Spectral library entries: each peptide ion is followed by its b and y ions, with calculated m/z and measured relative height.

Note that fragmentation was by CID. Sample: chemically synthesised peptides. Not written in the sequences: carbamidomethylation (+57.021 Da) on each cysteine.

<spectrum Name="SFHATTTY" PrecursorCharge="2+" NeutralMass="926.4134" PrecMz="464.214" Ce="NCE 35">
<mz>182.081 235.108 283.129 347.164 372.167 373.677 384.177 443.204 485.224 544.251 556.261 645.299 693.320 746.347</mz>
<intensity>82 1 26 3 4 10 7 4 2 16 3 22 3 100</intensity>
<ion>"y1" "b2" "y2" "y6 2+" "b3" "b7 2+" "y3" "b4" "y4" "b5" "y5" "b6" "y6" "b7"</ion>
</spectrum>

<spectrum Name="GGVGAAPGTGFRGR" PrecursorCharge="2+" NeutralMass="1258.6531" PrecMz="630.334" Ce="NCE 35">
<mz>214.119 232.140 271.140 342.177 375.704 413.214 424.230 459.749 495.267 510.267 514.767 523.778 535.310 543.278 567.289 573.312 592.331 601.823 668.336 693.379 750.401 847.453 918.490 989.528 1028.527 1046.549 1085.549 1145.617</mz>
<intensity>2 12 6 14 2 20 100 34 20 2 16 36 6 6 6 42 12 12 6 4 6 84 16 4 14 4 14 26</intensity>
<ion>"b3" "y2" "b4" "b5" "y7 2+" "b6" "y8 2+" "y9 2+" "y10 2+" "b7" "b12 2+" "y11 2+" "y4" "b13 2+" "b8" "y12 2+" "y5" "y13 2+" "b9" "y6" "y7" "y8" "y9" "y10" "b12" "y11" "b13" "y12"</ion>
</spectrum>

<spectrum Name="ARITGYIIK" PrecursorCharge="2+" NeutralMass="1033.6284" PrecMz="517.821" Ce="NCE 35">
<mz>147.113 228.146 260.197 331.685 341.230 373.281 388.227 404.252 442.277 444.769 482.303 499.299 536.344 593.366 662.362 694.413 775.446 807.497 888.530</mz>
<intensity>2 2 22 2 1 5 5 1 3 4 5 32 2 3 29 4 100 9 74</intensity>
<ion>"y1" "b2" "y2" "b6 2+" "b3" "y3" "b7 2+" "y7 2+" "b4" "b8 2+" "y8 2+" "b5" "y4" "y5" "b6" "y6" "b7" "y7" "b8"</ion>
</spectrum>

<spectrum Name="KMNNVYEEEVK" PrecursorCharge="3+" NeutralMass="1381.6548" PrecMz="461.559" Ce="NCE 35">
<mz>147.113 244.618 246.181 260.143 294.152 317.158 374.186 375.224 398.690 440.205 448.224 488.229 504.266 505.245 562.267 569.248 587.297 618.782 627.787 633.309 750.360 796.372</mz>
<intensity>3 3 3 2 60 3 2 18 34 12 4 43 10 4 2 8 29 6 3 35 2 100</intensity>
<ion>"y1" "b4 2+" "y2" "b2" "b5 2+" "y5 2+" "b3" "y3" "y6 2+" "b7 2+" "y7 2+" "b4" "y4" "y8 2+" "y9 2+" "b9 2+" "b5" "b10 2+" "y10 2+" "y5" "b6" "y6"</ion>
</spectrum>

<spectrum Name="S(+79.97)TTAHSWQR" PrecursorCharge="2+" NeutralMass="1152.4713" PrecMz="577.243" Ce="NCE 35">
<mz>175.119 269.053 288.648 289.602 303.178 333.118 357.178 370.101 392.696 426.158 441.138 443.220 489.257 490.187 493.744 665.229 713.348 784.385 851.308 885.433 979.367</mz>
<intensity>12 5 2 2 15 2 15 6 17 2 5 71 55 22 100 13 97 48 6 5 17</intensity>
<ion>"y1" "b2" "y4 2+" "b5 2+" "y2" "b6 2+" "y5 2+" "b3" "y6 2+" "b7 2+" "b4" "y7 2+" "y3" "b8 2+" "y8 2+" "b6" "y5" "y6" "b7" "y7" "b8"</ion>
</spectrum>

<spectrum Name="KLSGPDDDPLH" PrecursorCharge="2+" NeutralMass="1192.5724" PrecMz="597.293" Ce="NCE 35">
<mz>242.186 269.161 329.218 357.177 366.214 386.240 404.677 433.188 463.217 481.241 483.293 519.759 533.246 711.294 713.346 808.347 828.373 865.369 925.426 952.401 1038.510 1065.485</mz>
<intensity>4 4 3 2 61 2 1 4 3 17 4 2 6 8 21 7 100 9 2 30 76 20</intensity>
<ion>"b2" "y2" "b3" "b7 2+" "y3" "b4" "y7 2+" "y8 2+" "b9 2+" "y4" "b5" "b10 2+" "y10 2+" "y6" "b7" "y7" "b8" "y8" "b9" "y9" "b10" "y10"</ion>
</spectrum>

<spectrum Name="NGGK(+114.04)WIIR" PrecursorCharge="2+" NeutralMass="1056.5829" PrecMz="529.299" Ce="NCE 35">
<mz>172.072 175.119 229.093 288.203 385.701 401.287 415.256 442.243 443.767 471.231 472.277 587.366 657.310 770.394 829.504 883.478 886.526</mz>
<intensity>3 11 1 13 1 11 9 4 100 24 46 22 4 6 5 8 57</intensity>
<ion>"b2" "y1" "b3" "y2" "b6 2+" "y3" "y5 2+" "b7 2+" "y6 2+" "b4" "y7 2+" "y4" "b5" "b6" "y5" "b7" "y6"</ion>
</spectrum>

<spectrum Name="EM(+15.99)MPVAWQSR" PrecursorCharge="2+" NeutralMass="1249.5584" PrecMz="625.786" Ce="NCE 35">
<mz>262.151 277.085 390.210 408.126 422.227 487.747 505.179 561.265 576.289 604.247 647.326 675.284 746.394 843.447 861.363 974.488 989.422 1076.454</mz>
<intensity>16 9 76 9 22 20 3 2 66 7 63 5 5 100 9 18 5 2</intensity>
<ion>"y2" "b2" "y3" "b3" "y7 2+" "y8 2+" "b4" "y9 2+" "y4" "b5" "y5" "b6" "y6" "y7" "b7" "y8" "b8" "b9"</ion>
</spectrum>